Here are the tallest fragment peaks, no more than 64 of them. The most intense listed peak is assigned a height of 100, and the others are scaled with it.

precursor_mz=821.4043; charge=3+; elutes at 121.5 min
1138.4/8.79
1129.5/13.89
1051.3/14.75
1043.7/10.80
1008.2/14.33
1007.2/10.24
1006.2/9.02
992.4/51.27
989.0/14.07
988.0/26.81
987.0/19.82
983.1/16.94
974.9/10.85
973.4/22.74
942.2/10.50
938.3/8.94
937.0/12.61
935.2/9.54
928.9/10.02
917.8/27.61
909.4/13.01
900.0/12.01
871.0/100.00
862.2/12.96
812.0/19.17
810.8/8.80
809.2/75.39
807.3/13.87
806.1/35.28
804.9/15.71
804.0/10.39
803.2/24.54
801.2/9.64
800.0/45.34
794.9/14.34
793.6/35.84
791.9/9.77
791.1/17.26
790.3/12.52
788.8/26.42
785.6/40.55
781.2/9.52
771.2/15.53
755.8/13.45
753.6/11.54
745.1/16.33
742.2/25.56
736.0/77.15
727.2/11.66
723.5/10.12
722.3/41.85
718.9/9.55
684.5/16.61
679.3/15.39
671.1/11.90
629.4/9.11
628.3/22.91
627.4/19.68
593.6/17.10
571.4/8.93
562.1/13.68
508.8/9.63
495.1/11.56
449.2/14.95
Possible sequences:
#1 (tmt)-C(cam)STNNPLLNNLGNVC(cam)INC(cam)R: 90%
Mods: a TMT 6/10/11-plex tag on the N-terminus, carbamidomethylation on C1, carbamidomethylation on C15 and carbamidomethylation on C18
Formula: C96[13C]4H169N32[15N]O33S3
Monoisotopic mass: 2461.1827 Da
Matched intensity: 31%
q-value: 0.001
Organism: Homo sapiens
Neutral mass: 2461.191 Da
Stretches of unproven order: C1-N5, P6-L8, N13-V14, N17-R19
Fragment annotation: 449.2 y3; 562.1 y4; 679.3 b10 2+; 722.3 y5; 723.5 y5 isotope; 736.0 b11 2+; 806.1 b5; 807.3 b5 isotope; 871.0 b14 2+; 935.2 y7; 992.4 y8; 1129.5 b8

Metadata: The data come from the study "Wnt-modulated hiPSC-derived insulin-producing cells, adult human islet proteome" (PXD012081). Taxon: Homo sapiens. Sample conditions: run type: fraction series; material: hiPSC-derived pancreatic endocrine cells and adult pancreatic islets (mixed in TMT pool); extract: basic pH reversed-phase peptide fraction. enzyme=trypsin. Instrument: Orbitrap Fusion (fragmentation by CID). Fragment m/z values are accurate only to about 0.5.